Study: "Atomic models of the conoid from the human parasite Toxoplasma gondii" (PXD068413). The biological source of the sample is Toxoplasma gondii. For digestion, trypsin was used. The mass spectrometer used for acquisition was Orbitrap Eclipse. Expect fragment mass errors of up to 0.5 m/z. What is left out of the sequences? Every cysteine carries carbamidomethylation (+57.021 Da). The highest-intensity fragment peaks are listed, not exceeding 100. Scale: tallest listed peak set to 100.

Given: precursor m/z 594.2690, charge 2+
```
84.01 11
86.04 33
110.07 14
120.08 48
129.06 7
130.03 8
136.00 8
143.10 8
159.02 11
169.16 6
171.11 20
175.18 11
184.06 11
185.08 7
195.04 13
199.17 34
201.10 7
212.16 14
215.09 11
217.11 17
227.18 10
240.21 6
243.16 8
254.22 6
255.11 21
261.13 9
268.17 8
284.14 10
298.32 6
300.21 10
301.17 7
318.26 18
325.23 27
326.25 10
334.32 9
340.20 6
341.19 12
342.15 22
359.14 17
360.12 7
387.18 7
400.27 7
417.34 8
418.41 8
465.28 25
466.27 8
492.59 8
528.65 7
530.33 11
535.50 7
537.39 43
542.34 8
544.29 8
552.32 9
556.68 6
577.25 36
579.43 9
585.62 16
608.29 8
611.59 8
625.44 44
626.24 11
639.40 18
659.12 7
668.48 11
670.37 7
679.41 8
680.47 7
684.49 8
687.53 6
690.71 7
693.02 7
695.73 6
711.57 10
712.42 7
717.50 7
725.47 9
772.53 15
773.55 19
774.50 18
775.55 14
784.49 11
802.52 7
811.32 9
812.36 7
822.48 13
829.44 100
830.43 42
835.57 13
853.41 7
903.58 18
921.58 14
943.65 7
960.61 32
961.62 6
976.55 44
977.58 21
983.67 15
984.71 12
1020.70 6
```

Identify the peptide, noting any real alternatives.
NPFGFCFGGGK - confident

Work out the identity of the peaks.
829.44 = y8, 120.08 = immonium F, 976.55 = y9, 625.44 = y6, 537.39 = y10 2+, 830.43 = y8 13C, 465.28 = y5, 342.15 = b3-NH3, 977.58 = y9 13C, 318.26 = y4, 359.14 = b3, 585.62 = precursor-H2O 2+, 772.53 = y7, 212.16 = b2, 341.19 = b3-H2O, 626.24 = y6 13C, 300.21 = y4-H2O, 261.13 = y3, 243.16 = y3-H2O, 466.27 = y5 13C, 608.29 = y6-NH3, 853.41 = b7-NH3

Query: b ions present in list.
b2 and b3.

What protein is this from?
Uncharacterized protein (TGME49_246940, A0A125YH80), residues 6 to 16.

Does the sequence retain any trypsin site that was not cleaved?
Zero missed sites.